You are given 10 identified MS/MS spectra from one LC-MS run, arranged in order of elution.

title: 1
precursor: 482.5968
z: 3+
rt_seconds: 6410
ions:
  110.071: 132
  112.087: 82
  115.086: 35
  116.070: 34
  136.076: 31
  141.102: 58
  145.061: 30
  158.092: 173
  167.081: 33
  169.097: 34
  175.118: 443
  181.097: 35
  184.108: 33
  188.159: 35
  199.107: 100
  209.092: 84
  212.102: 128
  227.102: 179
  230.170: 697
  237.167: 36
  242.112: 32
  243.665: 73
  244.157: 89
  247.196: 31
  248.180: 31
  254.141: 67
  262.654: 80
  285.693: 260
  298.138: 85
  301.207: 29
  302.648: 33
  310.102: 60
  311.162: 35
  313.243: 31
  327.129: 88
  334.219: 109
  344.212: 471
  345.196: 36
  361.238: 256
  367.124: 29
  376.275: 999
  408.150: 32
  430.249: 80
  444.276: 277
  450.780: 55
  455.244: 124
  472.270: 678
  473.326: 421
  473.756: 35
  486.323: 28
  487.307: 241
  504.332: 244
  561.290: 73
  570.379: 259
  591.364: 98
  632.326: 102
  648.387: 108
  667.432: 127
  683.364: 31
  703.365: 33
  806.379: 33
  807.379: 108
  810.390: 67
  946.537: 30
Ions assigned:
- 376.28: y1
- 504.33: y2
- 591.36: y3
- 648.39: y4
- 344.21: b1
- 472.27: b2
- 683.36: b4
- 486.32: y2-H2O
- 487.31: y2-NH3
- 244.16: y2-NH3++
- 455.24: b2-NH3
- 444.28: a2
- 327.13: internal-PND
- 230.17: whole tag
Top hit: [TMT6plex]-NQPNDGSQK[TMT6plex] (99%)
Explained intensity: 48%
Order not fixed by the main ion series: P3-N4

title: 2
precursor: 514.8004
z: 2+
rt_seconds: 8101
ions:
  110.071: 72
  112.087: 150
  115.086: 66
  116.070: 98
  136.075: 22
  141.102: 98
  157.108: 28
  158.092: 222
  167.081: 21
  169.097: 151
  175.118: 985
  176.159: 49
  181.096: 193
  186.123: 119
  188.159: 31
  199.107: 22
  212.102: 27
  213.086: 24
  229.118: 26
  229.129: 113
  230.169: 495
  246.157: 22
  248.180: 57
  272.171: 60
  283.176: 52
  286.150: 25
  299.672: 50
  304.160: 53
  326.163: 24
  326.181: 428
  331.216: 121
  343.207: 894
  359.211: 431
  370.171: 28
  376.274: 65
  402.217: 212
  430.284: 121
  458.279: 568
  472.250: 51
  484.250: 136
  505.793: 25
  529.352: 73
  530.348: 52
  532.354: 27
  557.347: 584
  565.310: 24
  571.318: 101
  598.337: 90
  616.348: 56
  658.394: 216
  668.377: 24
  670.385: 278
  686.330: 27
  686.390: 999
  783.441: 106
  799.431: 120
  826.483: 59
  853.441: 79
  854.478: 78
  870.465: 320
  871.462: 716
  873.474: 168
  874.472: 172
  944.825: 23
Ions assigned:
- 175.12: y1
- 246.16: y2
- 343.21: y3
- 472.25: y4
- 571.32: y5
- 670.39: y6
- 359.21: b1
- 458.28: b2
- 557.35: b3
- 686.39: b4
- 783.44: b5
- 854.48: b6
- 157.11: y1-H2O
- 158.09: y1-NH3
- 229.13: y2-NH3
- 326.18: y3-NH3
- 668.38: b4-H2O
- 331.22: a1
- 430.28: a2
- 529.35: a3
- 658.39: a4
- 826.48: a6
- 505.79: precursor-H2O++
- 141.10: internal-PA-CO
- 169.10: internal-PA
- 229.12: internal-VE
- 112.09: immonium R-NH3
- 230.17: whole tag
Top hit: [TMT6plex]-EVVEPAR (99%)
Explained intensity: 69%
Order not fixed by the main ion series: none

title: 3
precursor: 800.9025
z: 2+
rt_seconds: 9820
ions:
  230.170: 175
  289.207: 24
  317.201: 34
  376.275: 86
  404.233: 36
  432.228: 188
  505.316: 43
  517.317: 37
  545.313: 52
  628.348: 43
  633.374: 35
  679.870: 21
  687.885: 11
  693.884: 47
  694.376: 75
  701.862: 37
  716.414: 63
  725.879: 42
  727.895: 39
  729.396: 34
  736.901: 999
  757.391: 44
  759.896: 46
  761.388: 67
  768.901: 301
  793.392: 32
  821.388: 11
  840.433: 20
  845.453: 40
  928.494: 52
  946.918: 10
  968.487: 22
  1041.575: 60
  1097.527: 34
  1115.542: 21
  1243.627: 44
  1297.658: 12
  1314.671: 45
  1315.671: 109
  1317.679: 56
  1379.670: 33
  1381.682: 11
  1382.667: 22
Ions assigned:
- 376.28: y1
- 505.32: y2
- 633.37: y3
- 317.20: b1
- 432.23: b2
- 545.31: b3
- 821.39: b5
- 716.41: y4-CH4SO
- 845.45: y5-CH4SO
- 628.35: b4-CH4SO
- 757.39: b5-CH4SO
- 289.21: a1
- 404.23: a2
- 517.32: a3
- 793.39: a5
- 768.90: precursor-CH4SO++
- 230.17: whole tag
Top hit: [TMT6plex]-SDLM[Oxidation]EM[Oxidation]QEK[TMT6plex] (99%)
Explained intensity: 39%
Order not fixed by the main ion series: M4-E5

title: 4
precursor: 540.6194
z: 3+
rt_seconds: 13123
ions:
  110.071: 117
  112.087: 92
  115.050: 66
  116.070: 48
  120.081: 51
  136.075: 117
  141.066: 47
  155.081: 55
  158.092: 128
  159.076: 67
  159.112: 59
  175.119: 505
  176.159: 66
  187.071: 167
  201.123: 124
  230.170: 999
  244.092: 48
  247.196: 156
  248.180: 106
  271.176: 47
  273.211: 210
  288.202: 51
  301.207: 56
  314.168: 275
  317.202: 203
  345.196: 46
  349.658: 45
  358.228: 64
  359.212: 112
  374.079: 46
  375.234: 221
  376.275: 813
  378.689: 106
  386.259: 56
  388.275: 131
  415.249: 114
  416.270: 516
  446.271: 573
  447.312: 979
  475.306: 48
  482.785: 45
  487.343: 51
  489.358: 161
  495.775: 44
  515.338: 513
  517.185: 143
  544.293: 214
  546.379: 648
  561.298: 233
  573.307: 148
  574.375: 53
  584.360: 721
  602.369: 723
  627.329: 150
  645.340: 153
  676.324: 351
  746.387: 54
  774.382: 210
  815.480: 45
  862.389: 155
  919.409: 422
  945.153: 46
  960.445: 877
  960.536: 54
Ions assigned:
- 175.12: y1
- 288.20: y2
- 375.23: y3
- 446.27: y4
- 561.30: y5
- 676.32: y6
- 862.39: y8
- 919.41: y9
- 317.20: b1
- 416.27: b2
- 515.34: b3
- 602.37: b4
- 815.48: b7
- 158.09: y1-NH3
- 271.18: y2-NH3
- 584.36: b4-H2O
- 388.28: a2
- 487.34: a3
- 574.38: a4
- 115.05: internal-GG
- 141.07: internal-AS-H2O
- 159.08: internal-AS
- 187.07: internal-GE
- 201.12: internal-SL
- 244.09: internal-GGE
- 112.09: immonium R-NH3
- 230.17: whole tag
Top hit: [TMT6plex]-SVVSVGGEDDASLR (99%)
Explained intensity: 52%
Order not fixed by the main ion series: none

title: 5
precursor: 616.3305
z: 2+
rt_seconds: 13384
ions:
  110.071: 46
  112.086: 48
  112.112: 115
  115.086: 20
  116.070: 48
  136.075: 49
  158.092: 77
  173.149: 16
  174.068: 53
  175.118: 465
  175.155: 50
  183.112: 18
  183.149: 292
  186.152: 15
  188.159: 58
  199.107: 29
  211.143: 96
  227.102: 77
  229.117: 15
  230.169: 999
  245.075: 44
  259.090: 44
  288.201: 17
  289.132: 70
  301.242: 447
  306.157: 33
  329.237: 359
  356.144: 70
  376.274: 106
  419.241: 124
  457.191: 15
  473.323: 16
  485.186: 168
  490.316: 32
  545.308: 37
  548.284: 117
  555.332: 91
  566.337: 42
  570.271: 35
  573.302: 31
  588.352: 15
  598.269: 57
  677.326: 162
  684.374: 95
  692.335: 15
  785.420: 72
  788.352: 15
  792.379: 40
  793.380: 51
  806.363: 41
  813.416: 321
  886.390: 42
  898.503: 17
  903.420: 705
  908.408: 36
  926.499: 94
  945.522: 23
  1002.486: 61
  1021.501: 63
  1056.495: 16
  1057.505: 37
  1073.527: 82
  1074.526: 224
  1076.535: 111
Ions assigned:
- 175.12: y1
- 306.16: y2
- 419.24: y3
- 548.28: y4
- 677.33: y5
- 806.36: y6
- 903.42: y7
- 329.24: b1
- 555.33: b3
- 684.37: b4
- 813.42: b5
- 926.50: b6
- 158.09: y1-NH3
- 289.13: y2-NH3
- 788.35: y6-H2O
- 886.39: y7-NH3
- 301.24: a1
- 785.42: a5
- 898.50: a6
- 199.11: internal-PE-CO
- 227.10: internal-PE
- 259.09: internal-EE
- 356.14: internal-PEE
- 485.19: internal-PEEE
- 598.27: internal-PEEEI
- 112.09: immonium R-NH3
- 230.17: whole tag
Top hit: [TMT6plex]-VPEEEIMR (99%)
Explained intensity: 70%
Order not fixed by the main ion series: none

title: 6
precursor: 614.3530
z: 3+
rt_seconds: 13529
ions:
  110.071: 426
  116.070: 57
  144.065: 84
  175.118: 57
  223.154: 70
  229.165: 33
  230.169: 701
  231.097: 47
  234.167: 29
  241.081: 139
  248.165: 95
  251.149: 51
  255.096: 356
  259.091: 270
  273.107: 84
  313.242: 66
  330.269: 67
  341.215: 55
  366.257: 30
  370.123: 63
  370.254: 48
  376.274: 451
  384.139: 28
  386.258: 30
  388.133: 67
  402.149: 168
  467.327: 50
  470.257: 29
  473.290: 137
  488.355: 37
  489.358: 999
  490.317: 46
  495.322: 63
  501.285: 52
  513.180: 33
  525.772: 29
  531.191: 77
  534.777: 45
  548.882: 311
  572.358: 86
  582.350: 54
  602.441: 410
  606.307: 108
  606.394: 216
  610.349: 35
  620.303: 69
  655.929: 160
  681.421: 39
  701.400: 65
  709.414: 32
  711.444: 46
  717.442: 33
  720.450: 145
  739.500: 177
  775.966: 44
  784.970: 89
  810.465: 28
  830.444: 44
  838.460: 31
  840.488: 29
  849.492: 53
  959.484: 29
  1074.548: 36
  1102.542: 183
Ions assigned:
- 376.27: y1
- 489.36: y2
- 602.44: y3
- 739.50: y4
- 370.25: y4++
- 548.88: y5++
- 606.39: y6++
- 655.93: y7++
- 720.45: y8++
- 784.97: y9++
- 849.49: y10++
- 144.07: b1
- 273.11: b2
- 402.15: b3
- 531.19: b4
- 1102.54: b7
- 620.30: b8++
- 711.44: y8-H2O++
- 775.97: y9-H2O++
- 840.49: y10-H2O++
- 255.10: b2-H2O
- 384.14: b3-H2O
- 513.18: b4-H2O
- 116.07: a1
- 1074.55: a7
- 223.15: internal-HI-CO
- 231.10: internal-EE-CO
- 241.08: internal-EE-H2O
- 251.15: internal-HI
- 259.09: internal-EE
- 370.12: internal-EEE-H2O
- 388.13: internal-EEE
- 467.33: internal-K[TMT6plex]H-CO
- 473.29: internal-DK[TMT6plex]
- 495.32: internal-K[TMT6plex]H
- 572.36: internal-VDK[TMT6plex]
- 610.35: internal-DK[TMT6plex]H
- 701.40: internal-EVDK[TMT6plex]
- 709.41: internal-VDK[TMT6plex]H
- 110.07: immonium H
- 230.17: whole tag
Top hit: [Acetyl]-TEEEVDK[TMT6plex]HILK[TMT6plex] (99%)
Explained intensity: 86%
Order not fixed by the main ion series: none

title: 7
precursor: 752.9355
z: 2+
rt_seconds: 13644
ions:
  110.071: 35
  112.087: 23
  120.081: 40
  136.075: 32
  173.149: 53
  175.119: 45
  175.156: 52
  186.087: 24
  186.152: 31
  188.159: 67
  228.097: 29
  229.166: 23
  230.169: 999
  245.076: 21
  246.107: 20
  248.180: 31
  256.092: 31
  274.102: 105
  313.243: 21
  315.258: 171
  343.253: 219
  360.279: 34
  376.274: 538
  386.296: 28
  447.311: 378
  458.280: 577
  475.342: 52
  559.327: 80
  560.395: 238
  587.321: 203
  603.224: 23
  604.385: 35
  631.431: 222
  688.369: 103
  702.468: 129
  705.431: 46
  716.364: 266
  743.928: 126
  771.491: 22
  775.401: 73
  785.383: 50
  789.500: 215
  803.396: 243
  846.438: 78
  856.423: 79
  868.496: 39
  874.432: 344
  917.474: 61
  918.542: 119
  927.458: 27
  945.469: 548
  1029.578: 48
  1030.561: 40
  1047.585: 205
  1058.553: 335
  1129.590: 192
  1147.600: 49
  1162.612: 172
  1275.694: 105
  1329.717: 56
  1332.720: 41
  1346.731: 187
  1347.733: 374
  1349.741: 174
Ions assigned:
- 376.27: y1
- 447.31: y2
- 560.40: y3
- 631.43: y4
- 702.47: y5
- 789.50: y6
- 918.54: y7
- 1047.59: y8
- 1162.61: y9
- 343.25: b1
- 458.28: b2
- 587.32: b3
- 716.36: b4
- 803.40: b5
- 874.43: b6
- 945.47: b7
- 1058.55: b8
- 1129.59: b9
- 771.49: y6-H2O
- 1029.58: y8-H2O
- 1030.56: y8-NH3
- 785.38: b5-H2O
- 856.42: b6-H2O
- 927.46: b7-H2O
- 315.26: a1
- 559.33: a3
- 688.37: a4
- 775.40: a5
- 846.44: a6
- 917.47: a7
- 743.93: precursor-H2O++
- 245.08: internal-DE
- 230.17: whole tag
Top hit: [TMT6plex]-LDEESAALAK[TMT6plex] (99%)
Explained intensity: 79%
Order not fixed by the main ion series: none

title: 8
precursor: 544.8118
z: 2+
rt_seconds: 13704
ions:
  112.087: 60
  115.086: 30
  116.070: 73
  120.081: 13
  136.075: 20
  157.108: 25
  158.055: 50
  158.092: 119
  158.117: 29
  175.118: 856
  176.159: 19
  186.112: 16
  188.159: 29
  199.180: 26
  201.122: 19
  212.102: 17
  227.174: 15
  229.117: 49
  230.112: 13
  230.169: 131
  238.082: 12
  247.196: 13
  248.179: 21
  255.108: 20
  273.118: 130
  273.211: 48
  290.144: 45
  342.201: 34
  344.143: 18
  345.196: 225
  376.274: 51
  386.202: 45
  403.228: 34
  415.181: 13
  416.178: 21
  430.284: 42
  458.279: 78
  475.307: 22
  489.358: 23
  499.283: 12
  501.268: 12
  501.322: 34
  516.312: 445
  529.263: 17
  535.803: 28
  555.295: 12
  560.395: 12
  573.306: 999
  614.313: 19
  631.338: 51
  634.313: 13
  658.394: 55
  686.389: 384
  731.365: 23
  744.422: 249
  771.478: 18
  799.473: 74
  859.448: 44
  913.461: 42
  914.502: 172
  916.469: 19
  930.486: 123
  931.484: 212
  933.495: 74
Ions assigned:
- 175.12: y1
- 290.14: y2
- 403.23: y3
- 516.31: y4
- 631.34: y5
- 744.42: y6
- 345.20: b1
- 458.28: b2
- 573.31: b3
- 686.39: b4
- 799.47: b5
- 914.50: b6
- 157.11: y1-H2O
- 158.09: y1-NH3
- 273.12: y2-NH3
- 386.20: y3-NH3
- 499.28: y4-NH3
- 614.31: y5-NH3
- 555.30: b3-H2O
- 430.28: a2
- 658.39: a4
- 771.48: a5
- 535.80: precursor-H2O++
- 199.18: internal-II-CO
- 201.12: internal-LD-CO
- 227.17: internal-II
- 229.12: internal-LD
- 342.20: internal-LDI
- 112.09: immonium R-NH3
- 230.17: whole tag
Top hit: [TMT6plex]-DLDIIDR (99%)
Explained intensity: 79%
Order not fixed by the main ion series: none

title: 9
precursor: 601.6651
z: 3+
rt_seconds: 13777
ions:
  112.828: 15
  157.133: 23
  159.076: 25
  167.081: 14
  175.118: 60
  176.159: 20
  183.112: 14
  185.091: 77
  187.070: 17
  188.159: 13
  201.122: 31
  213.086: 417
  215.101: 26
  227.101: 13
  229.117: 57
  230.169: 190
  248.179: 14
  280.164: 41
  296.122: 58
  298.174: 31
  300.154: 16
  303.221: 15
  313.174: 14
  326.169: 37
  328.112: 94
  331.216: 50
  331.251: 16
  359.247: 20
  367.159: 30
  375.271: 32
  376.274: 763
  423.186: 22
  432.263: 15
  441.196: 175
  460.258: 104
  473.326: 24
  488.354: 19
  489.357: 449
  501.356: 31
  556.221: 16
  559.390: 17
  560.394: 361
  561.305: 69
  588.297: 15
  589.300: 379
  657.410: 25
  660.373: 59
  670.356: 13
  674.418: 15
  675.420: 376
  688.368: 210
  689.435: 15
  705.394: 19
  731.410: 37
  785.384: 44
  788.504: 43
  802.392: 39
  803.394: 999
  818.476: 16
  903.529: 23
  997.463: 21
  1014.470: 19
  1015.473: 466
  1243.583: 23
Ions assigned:
- 376.27: y1
- 489.36: y2
- 560.39: y3
- 675.42: y4
- 788.50: y5
- 903.53: y6
- 331.22: b1
- 460.26: b2
- 589.30: b3
- 688.37: b4
- 803.39: b5
- 1015.47: b7
- 1243.58: b9
- 359.25: y1-NH3
- 657.41: y4-H2O
- 670.36: b4-H2O
- 785.38: b5-H2O
- 997.46: b7-H2O
- 303.22: a1
- 432.26: a2
- 561.31: a3
- 660.37: a4
- 159.08: internal-DA-CO
- 185.09: internal-DP-CO
- 187.07: internal-DA
- 201.12: internal-EV-CO
- 213.09: internal-DP
- 215.10: internal-VD
- 229.12: internal-EV
- 300.15: internal-IDA
- 326.17: internal-PDI
- 328.11: internal-DPD
- 441.20: internal-EVDP
- 230.17: whole tag
Top hit: [TMT6plex]-TEEVDPDIDAIK[TMT6plex] (99%)
Explained intensity: 89%
Order not fixed by the main ion series: none

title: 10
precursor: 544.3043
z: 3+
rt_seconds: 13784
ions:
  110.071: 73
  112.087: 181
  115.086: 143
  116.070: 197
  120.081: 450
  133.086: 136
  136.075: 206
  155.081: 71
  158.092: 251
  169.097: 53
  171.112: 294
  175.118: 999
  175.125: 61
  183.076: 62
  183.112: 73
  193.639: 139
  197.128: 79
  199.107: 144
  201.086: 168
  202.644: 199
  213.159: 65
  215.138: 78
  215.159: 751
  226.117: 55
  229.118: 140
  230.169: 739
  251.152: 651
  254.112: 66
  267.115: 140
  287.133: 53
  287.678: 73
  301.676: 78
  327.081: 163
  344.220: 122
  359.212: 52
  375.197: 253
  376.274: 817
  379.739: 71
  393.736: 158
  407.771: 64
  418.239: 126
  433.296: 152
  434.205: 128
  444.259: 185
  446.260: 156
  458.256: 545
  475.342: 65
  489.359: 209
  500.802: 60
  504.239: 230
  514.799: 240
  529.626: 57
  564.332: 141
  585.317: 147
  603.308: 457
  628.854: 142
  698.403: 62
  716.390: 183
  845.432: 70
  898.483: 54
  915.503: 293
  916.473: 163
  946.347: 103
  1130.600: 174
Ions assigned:
- 175.12: y1
- 375.20: y3
- 504.24: y4
- 603.31: y5
- 716.39: y6
- 845.43: y7
- 916.47: y8
- 1130.60: y10
- 193.64: b1++
- 251.15: b2++
- 301.68: b3++
- 393.74: b5++
- 915.50: b6
- 458.26: b6++
- 514.80: b7++
- 564.33: b8++
- 628.85: b9++
- 158.09: y1-NH3
- 287.13: y2-NH3
- 585.32: b3-NH3
- 698.40: b4-NH3
- 898.48: b6-NH3
- 183.08: internal-AE-H2O
- 197.13: internal-TL-H2O
- 201.09: internal-AE
- 213.16: internal-IV
- 215.14: internal-TL
- 229.12: internal-VE
- 112.09: immonium R-NH3
- 230.17: whole tag
Top hit: [TMT6plex]-RDTLAEIVEAER (99%)
Explained intensity: 55%
Order not fixed by the main ion series: A10-E11

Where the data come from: Taxon: Chlamydomonas reinhardtii. The study asks how the kinase CDKL5 (LF5) is activated by LF2 and how its loss changes cilia in Chlamydomonas. Purified flagella from wild type and lf5 mutant cells, along with CDKL5 mutant and rescued strains, were compared by TMT-labelled proteomics and phosphoproteomics. Each run holds a TMT mix of several strains. Experimental condition: method: TMT 6-plex, Q Exactive Plus. Protease used: trypsin. Peptide fragmentation: HCD.